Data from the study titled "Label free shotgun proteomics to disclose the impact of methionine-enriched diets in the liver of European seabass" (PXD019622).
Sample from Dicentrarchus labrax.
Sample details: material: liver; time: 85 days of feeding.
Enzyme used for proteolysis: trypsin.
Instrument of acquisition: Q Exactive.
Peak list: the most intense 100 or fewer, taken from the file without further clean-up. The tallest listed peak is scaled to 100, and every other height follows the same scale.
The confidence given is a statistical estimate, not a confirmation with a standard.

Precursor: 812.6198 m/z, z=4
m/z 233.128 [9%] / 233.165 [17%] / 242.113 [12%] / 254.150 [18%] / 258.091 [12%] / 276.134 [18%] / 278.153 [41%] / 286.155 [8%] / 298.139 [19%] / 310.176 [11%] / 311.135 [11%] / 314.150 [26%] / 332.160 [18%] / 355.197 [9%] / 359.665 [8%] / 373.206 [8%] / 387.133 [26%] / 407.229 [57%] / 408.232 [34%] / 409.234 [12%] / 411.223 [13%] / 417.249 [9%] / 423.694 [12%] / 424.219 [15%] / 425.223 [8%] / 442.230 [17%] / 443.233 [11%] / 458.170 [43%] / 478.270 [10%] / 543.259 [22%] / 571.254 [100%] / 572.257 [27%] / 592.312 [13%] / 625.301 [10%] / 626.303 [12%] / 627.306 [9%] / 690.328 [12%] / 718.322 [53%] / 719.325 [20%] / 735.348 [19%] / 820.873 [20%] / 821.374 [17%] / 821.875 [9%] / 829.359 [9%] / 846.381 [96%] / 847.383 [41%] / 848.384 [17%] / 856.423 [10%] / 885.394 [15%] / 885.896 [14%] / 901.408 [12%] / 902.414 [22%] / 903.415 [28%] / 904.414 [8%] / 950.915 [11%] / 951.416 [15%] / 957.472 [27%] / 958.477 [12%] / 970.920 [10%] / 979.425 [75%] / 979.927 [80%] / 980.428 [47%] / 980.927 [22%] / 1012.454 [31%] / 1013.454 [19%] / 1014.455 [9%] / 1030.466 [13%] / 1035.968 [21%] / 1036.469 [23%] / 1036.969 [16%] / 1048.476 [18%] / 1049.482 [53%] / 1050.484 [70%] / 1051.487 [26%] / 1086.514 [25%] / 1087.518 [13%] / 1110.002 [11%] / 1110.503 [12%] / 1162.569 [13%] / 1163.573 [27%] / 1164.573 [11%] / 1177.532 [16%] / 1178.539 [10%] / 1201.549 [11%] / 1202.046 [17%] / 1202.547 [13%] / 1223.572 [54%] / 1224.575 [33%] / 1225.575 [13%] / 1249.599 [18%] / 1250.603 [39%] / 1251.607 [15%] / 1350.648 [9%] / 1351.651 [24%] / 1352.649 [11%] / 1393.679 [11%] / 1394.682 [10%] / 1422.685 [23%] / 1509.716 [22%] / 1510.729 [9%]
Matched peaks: 258.091: b2, 276.134: int FQ, 278.153: y2, 298.139: int PEA, 314.150: int PSF-H2O, 332.160: int PSF, 387.133: b3, 411.223: int PEAL, 458.170: b4, 478.270: y4, 543.259: a5, 571.254: b5, 572.257: b5+i, 592.312: y5, 690.328: a6, 718.322: b6, 719.325: b6+i, 820.873: y14(2+), 821.374: y14(2+)+i, 821.875: y14(2+)+2i, 829.359: b7-NH3, 846.381: b7, 847.383: b7+i, 848.384: b7+2i, 856.423: y7, 885.394: y15(2+), 885.896: y15(2+)+i, 950.915: y16(2+), 951.416: y16(2+)+i, 957.472: y8, 958.477: y8+i, 970.920: y17-NH3(2+), 979.425: y17(2+), 979.927: y17(2+)+i, 980.428: y17(2+)+2i, 980.927: y17(2+)+3i, 1012.454: b9-H2O, 1013.454: b9-H2O+i, 1014.455: b9-H2O+2i, 1030.466: b9, 1035.968: y18(2+), 1036.469: y18(2+)+i, 1036.969: y18(2+)+2i, 1086.514: y9, 1087.518: y9+i, 1177.532: b10, 1178.539: b10+i, 1201.549: y21(2+), 1202.046: y21(2+)+i, 1202.547: y21(2+)+2i, 1223.572: y10, 1224.575: y10+i, 1225.575: y10+2i, 1393.679: y12, 1394.682: y12+i
Hits:
1. C(+57.02)PEALFQPSFLGMESC(+57.02)GIHETTYNSIMK | 99%
Mods: carbamidomethylation on C1 and carbamidomethylation on C16; Calculated monoisotopic mass: 3246.4494 Da; Explained intensity: 63%; Bonds covered: 20 of 27; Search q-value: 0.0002; Neutral mass: 3246.450 Da; Residues whose order the peaks leave open: C1-P2, P8-S9, S15-C16, G17-I18, T22-Y23, S25-I26, M27-K28